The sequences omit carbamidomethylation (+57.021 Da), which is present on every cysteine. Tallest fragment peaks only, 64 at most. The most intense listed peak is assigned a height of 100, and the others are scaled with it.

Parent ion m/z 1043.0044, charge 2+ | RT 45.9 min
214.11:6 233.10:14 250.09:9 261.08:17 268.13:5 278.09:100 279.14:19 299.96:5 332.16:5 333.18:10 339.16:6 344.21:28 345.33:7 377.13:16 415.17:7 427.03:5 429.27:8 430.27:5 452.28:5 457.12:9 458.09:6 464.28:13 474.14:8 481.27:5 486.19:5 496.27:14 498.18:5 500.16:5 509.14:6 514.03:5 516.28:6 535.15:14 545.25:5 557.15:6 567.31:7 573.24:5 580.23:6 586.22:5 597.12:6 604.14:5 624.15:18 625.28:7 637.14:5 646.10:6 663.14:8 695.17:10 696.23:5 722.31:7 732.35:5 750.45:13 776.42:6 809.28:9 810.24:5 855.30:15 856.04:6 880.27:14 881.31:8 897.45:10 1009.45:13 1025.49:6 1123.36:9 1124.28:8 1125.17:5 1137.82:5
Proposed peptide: YNVPVFIENEANAGAYGEK (confidence 0.99)
Modifications: none
Error: +4.4 ppm
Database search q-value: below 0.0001
Measured neutral mass: 2083.994 Da
Stretches of unproven order: Y1-N2, F6-E8, G17-K19
Marked peaks: 333.18 = y3; 496.27 = y4; 567.31 = y5; 624.15 = y6; 695.17 = y7; 809.28 = y8; 880.27 = y9; 1009.45 = y10; 1123.36 = y11; 855.30 = y16(2+); 278.09 = b2; 377.13 = b3; 474.14 = b4; 573.24 = b5; 261.08 = b2-17; 457.12 = b4-17; 250.09 = a2; 545.25 = a5; 625.28 = y6 iso1; 696.23 = y7 iso1; 810.24 = y8 iso1; 881.31 = y9 iso1

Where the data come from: Sampled organism(s): Bacillus subtilis subsp. subtilis NCIB 3610 = ATCC 6051 = DSM 10. For digestion, trypsin was used. Fragmentation | HCD. Low-resolution MS/MS; allow 0.5 m/z on fragment masses.